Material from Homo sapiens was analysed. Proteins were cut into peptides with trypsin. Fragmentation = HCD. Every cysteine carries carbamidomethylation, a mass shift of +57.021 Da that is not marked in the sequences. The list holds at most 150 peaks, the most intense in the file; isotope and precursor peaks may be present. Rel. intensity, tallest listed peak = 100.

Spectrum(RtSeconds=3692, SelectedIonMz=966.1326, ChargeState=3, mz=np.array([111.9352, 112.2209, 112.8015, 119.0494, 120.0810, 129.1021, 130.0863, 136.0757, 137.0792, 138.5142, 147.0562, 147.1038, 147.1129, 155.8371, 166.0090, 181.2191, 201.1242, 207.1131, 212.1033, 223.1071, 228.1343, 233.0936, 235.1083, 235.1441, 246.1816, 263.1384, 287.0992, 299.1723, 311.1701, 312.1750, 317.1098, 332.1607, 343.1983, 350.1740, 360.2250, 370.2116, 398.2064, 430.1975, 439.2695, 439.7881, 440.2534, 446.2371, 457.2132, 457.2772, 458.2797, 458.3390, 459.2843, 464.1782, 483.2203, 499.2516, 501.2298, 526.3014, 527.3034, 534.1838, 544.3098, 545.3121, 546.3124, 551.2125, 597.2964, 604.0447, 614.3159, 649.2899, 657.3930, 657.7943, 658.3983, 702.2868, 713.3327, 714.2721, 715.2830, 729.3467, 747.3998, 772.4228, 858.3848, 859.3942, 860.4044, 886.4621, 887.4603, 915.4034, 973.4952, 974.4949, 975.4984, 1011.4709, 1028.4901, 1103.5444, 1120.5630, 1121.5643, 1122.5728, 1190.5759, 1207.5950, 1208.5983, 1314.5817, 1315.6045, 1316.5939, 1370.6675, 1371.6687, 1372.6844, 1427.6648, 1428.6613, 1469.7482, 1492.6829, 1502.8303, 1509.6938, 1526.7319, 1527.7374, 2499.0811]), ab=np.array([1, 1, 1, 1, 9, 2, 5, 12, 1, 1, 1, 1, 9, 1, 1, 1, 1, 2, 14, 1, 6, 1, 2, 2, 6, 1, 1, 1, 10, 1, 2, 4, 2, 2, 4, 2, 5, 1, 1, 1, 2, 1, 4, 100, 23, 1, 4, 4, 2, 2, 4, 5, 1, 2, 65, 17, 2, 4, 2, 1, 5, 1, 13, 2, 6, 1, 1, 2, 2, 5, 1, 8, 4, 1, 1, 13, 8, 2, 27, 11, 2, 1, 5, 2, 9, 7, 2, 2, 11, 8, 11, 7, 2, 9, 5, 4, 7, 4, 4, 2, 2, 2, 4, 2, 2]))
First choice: LNASDLDEGLNGDIVYSFSNDISPNVK - firm
Mods: none
Elemental formula: C125H194N32O47
Theoretical neutral mass: 2895.3774 Da
Explained intensity: 89%
Backbone bonds with an ion: 22 of 26
Protein match: Protocadherin alpha-4 (PCDHA4, Q9UN74)
Residues: 264-290
Species: Homo sapiens
Annotated peaks: 120.0810 (Imm-F), 129.1021 (y(1)-H2O), 130.0863 (y(1)-NH3), 136.0757 (Imm-Y), 137.0792 (Imm-Y+i), 147.1129 (y(1)), 201.1242 (IS internal), 207.1131 (SF-CO internal), 212.1033 (PN internal), 228.1343 (b(2)), 235.1083 (SF internal), 235.1441 (VY-CO internal), 246.1816 (y(2)), 263.1384 (VY internal), 287.0992 (NGD internal), 299.1723 (b(3)), 311.1701 (PNV internal), 312.1750 (PNV internal+i), 317.1098 (SND internal), 332.1607 (VYS-H2O internal), 343.1983 (y(3)-NH3), 350.1740 (VYS internal), 360.2250 (y(3)), 398.2064 (SPNV internal), 439.2695 (y(4)-H2O), 440.2534 (y(4)-NH3), 457.2772 (y(4)), 458.2797 (y(4)+i), 459.2843 (y(4)+2i), 464.1782 (FSND internal), 483.2203 (b(5)-H2O), 501.2298 (b(5)), 526.3014 (y(5)-H2O), 527.3034 (y(5)-H2O+i), 544.3098 (y(5)), 545.3121 (y(5)+i), 546.3124 (y(5)+2i), 614.3159 (b(6)), 657.3930 (y(6)), 658.3983 (y(6)+i), 729.3467 (b(7)), 772.4228 (y(7)), 858.3848 (b(8)), 859.3942 (b(8)+i), 860.4044 (b(8)+2i), 886.4621 (y(8)), 887.4603 (y(8)+i), 915.4034 (b(9)), 973.4952 (y(9)), 974.4949 (y(9)+i), 975.4984 (y(9)+2i), 1011.4709 (b(10)-NH3), 1028.4901 (b(10)), 1103.5444 (y(10)-NH3), 1120.5630 (y(10)), 1121.5643 (y(10)+i), 1122.5728 (y(10)+2i), 1190.5759 (y(11)-NH3), 1207.5950 (y(11)), 1208.5983 (y(11)+i), 1314.5817 (b(13)), 1370.6675 (y(12)), 1371.6687 (y(12)+i), 1427.6648 (b(14)), 1428.6613 (b(14)+i), 1526.7319 (b(15)), 1527.7374 (b(15)+i)